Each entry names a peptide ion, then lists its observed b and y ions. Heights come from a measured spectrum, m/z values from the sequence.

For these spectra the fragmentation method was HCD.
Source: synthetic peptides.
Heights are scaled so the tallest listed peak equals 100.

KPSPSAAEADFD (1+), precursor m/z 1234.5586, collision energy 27
954.453/100.00 (b10), 922.379/56.01 (y9), 1101.521/39.99 (b11), 768.389/37.99 (b8), 1106.464/33.01 (y11), 1009.411/32.01 (y10), 639.346/29.00 (b7), 839.426/27.00 (b9), 568.309/18.99 (b6), 226.155/9.00 (b2)
497.272/8.00 (b5)

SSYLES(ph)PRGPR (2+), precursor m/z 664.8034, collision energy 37
291.677/100.00 (y5++), 175.119/60.01 (y1), 338.135/52.98 (b3), 329.193/46.00 (y3), 582.347/39.99 (y5), 175.071/25.00 (b2)

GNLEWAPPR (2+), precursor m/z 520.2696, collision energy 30
626.341/100.00 (y5), 369.224/70.02 (y3), 440.262/60.01 (y4), 755.383/46.00 (y6), 172.072/40.99 (b2), 285.156/25.00 (b3), 175.119/13.00 (y1), 868.468/10.00 (y7), 414.198/9.00 (b4), 272.172/5.00 (y2)
600.278/5.00 (b5), 671.315/4.00 (b6), 313.674/2.00 (y5++)

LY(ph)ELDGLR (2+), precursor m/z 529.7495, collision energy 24
357.121/100.00 (b2), 702.378/98.00 (y6), 945.408/66.99 (y7), 486.164/46.00 (b3), 345.224/37.99 (y3), 460.251/34.01 (y4), 573.336/32.01 (y5), 714.275/17.00 (b5), 175.119/16.00 (y1), 599.248/11.00 (b4)
288.203/4.00 (y2), 771.296/3.00 (b6), 884.380/2.00 (b7)

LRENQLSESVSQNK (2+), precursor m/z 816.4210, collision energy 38
261.156/100.00 (y2), 970.495/74.02 (b8), 1057.527/68.02 (b9), 476.246/58.01 (y4), 754.421/48.00 (b6), 147.113/40.99 (y1), 1243.628/39.99 (b11), 1156.596/37.01 (b10), 641.337/32.01 (b5), 841.453/26.00 (b7)
1371.686/26.00 (b12), 662.347/17.00 (y6), 1485.729/17.00 (b13), 513.278/16.00 (b4), 529.267/15.00 (b9++), 878.421/15.00 (y8), 270.192/11.00 (b2), 389.214/9.00 (y3), 421.230/9.00 (b7++), 575.315/7.00 (y5)
991.505/6.00 (y9), 399.235/5.00 (b3)

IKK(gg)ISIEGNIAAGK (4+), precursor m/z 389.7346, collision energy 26
275.171/100.00 (y3), 346.208/83.98 (y4), 549.319/62.99 (b9++), 204.134/50.00 (y2), 147.113/21.00 (y1), 492.298/15.00 (b8++), 605.861/12.00 (b10++), 1097.631/12.00 (b9), 463.787/11.00 (b7++), 797.524/11.00 (b6)
597.408/10.00 (b4), 983.588/10.00 (b8), 684.440/8.00 (b5), 459.293/7.00 (y5), 484.324/6.00 (b3), 173.608/5.00 (y4++), 230.150/5.00 (y5++), 242.186/5.00 (b2), 926.567/5.00 (b7), 759.400/4.00 (y8)
299.208/3.00 (b4++), 342.724/3.00 (b5++), 399.266/3.00 (b6++), 630.357/3.00 (y7), 138.089/2.00 (y3++)

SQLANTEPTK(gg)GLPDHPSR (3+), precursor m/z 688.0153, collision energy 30
216.098/100.00 (b2), 659.847/89.01 (y11++), 708.342/75.98 (y6), 867.432/45.00 (y15++), 496.263/42.99 (y4), 923.974/36.01 (y16++), 831.913/31.01 (y14++), 878.448/29.00 (y8), 329.182/27.00 (b3), 359.204/25.00 (y3)
1318.686/17.00 (y11), 774.892/15.00 (y13++), 354.675/13.00 (y6++), 724.368/11.00 (y12++), 400.219/8.00 (b4), 821.426/6.00 (y7), 560.797/4.00 (y9++), 1120.586/4.00 (y9), 175.119/3.00 (y1), 439.728/3.00 (y8++)
615.310/3.00 (b6), 1221.633/3.00 (y10), 248.635/2.00 (y4++), 262.151/2.00 (y2), 744.352/2.00 (b7), 841.405/2.00 (b8), 411.217/1.00 (y7++)

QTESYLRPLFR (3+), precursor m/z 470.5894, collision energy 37
526.306/100.00 (y8++), 532.324/99.02 (y4), 590.827/66.99 (y9++), 175.119/45.00 (y1), 482.790/38.99 (y7++), 401.258/35.01 (y6++), 641.351/23.00 (y10++), 344.716/15.00 (y5++), 322.187/9.00 (y2), 266.666/6.00 (y4++)
435.271/6.00 (y3), 618.325/2.00 (b10++), 230.114/1.00 (b2)

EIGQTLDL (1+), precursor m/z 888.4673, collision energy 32
243.134/100.00 (b2), 529.262/92.29 (b5), 247.129/69.24 (y2), 428.214/64.11 (b4), 300.155/35.89 (b3), 461.261/30.76 (y4), 757.373/25.63 (b7), 589.319/23.07 (y5), 642.346/23.07 (b6), 360.213/20.51 (y3)
646.341/10.25 (y6)

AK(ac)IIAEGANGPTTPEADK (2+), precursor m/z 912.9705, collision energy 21
559.272/100.00 (y5), 1157.543/68.99 (y12), 355.234/66.02 (b3), 1357.623/52.00 (y14), 915.442/49.00 (y9), 242.150/46.00 (b2), 1470.707/45.00 (y15), 1286.586/43.99 (y13), 668.398/37.01 (b6), 1029.485/34.01 (y10)
468.318/33.01 (b4), 539.355/33.01 (b5), 1266.669/33.01 (b13), 796.456/24.00 (b8), 858.420/24.00 (y8), 910.499/23.00 (b9), 967.521/20.00 (b10), 1583.791/18.01 (y16), 333.177/13.00 (y3), 1100.522/13.00 (y11)
660.320/12.00 (y6), 792.399/12.00 (y16++), 262.140/11.00 (y2), 725.419/9.00 (b7), 735.857/7.00 (y15++), 147.113/6.00 (y1), 1165.621/5.00 (b12), 1492.764/5.00 (b15), 1563.801/5.00 (b16), 1678.828/4.00 (b17)
679.315/2.00 (y14++), 877.452/2.00 (y17++)

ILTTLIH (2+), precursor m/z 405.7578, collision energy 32
156.077/100.00 (y1), 269.161/37.01 (y2), 584.340/31.01 (y5), 227.175/16.00 (b2), 429.271/11.00 (b4), 382.245/10.00 (y3), 483.293/10.00 (y4), 697.424/10.00 (y6), 328.223/2.00 (b3), 542.355/2.00 (b5)

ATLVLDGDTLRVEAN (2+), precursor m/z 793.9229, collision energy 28
1202.601/100.00 (y11), 1089.517/97.61 (y10), 385.245/73.49 (b4), 974.490/54.20 (y9), 286.176/45.78 (b3), 785.404/39.77 (b8), 133.061/30.13 (y1), 204.098/28.91 (y2), 802.442/24.10 (y7), 588.310/20.48 (y5)
1301.670/16.87 (y12), 1383.748/14.45 (b13), 498.329/13.26 (b5), 917.469/12.05 (y8), 1155.637/10.85 (b11), 613.356/9.64 (b6), 1254.705/9.64 (b12), 173.092/8.44 (b2), 701.394/7.23 (y6), 333.140/6.02 (y3)
432.209/6.02 (y4), 886.452/6.02 (b9), 578.322/4.82 (b11++), 707.880/4.82 (y13++), 651.338/3.61 (y12++), 727.896/3.61 (b14++), 1414.754/3.61 (y13), 601.804/2.41 (y11++), 627.856/2.41 (b12++)

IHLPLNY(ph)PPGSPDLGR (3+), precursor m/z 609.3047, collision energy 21
448.235/100.00 (y9++), 931.444/64.01 (b7), 466.225/35.01 (b7++), 798.410/32.01 (y8), 557.304/28.00 (y5), 635.305/15.00 (b11++), 514.752/14.00 (b8++), 279.156/12.00 (y5++), 644.336/9.00 (y6), 895.463/9.00 (y9)
364.234/8.00 (b3), 569.750/7.00 (y10++), 591.789/7.00 (b10++), 701.358/7.00 (y7), 731.840/6.00 (y13++), 688.414/5.00 (b6), 251.150/4.00 (b2), 322.672/4.00 (y6++), 788.382/4.00 (y14++), 345.224/3.00 (y3)
399.709/3.00 (y8++), 574.371/3.00 (b5), 1269.603/3.00 (b11), 563.278/2.00 (b9++), 1028.496/1.00 (b8)